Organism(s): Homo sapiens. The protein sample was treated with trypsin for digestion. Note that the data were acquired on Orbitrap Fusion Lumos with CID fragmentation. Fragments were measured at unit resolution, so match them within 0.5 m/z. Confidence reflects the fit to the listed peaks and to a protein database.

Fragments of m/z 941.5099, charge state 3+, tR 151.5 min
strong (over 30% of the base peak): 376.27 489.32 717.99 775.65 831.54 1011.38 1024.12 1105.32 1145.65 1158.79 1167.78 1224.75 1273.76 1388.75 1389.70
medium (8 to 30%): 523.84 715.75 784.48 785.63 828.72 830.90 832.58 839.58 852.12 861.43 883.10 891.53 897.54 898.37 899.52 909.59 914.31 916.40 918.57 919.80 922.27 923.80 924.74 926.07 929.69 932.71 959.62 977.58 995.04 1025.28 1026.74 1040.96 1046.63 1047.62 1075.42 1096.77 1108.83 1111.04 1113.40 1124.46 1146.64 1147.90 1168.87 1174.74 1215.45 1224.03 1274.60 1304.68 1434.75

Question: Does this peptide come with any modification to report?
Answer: Yes, it is modified: a TMT 6/10/11-plex tag on the N-terminus, carbamidomethylation on C12 and a TMT 6/10/11-plex tag on K21.

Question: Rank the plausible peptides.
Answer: {"[+229.1629]-TLQVLDFVQDPC[+57.0215]FAQGDGLIK[+229.1629]": 0.99}

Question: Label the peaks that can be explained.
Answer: y1 376.27 | y2 489.32 | y6 831.54 | y7 959.62 | y11 1434.75 | y11^2 717.99 | y12^2 775.65 | y13^2 839.58 | b5 784.48 | b6 899.52 | b7 1046.63 | b8 1145.65 | b9 1273.76 | b10 1388.75 | b14^2 932.71 | b18^2 1111.04 | b19^2 1167.78 | b20^2 1224.03 | b19-18^2 1158.79 | b7+i 1047.62 | b8+i 1146.64 | b9+i 1274.60 | b10+i 1389.70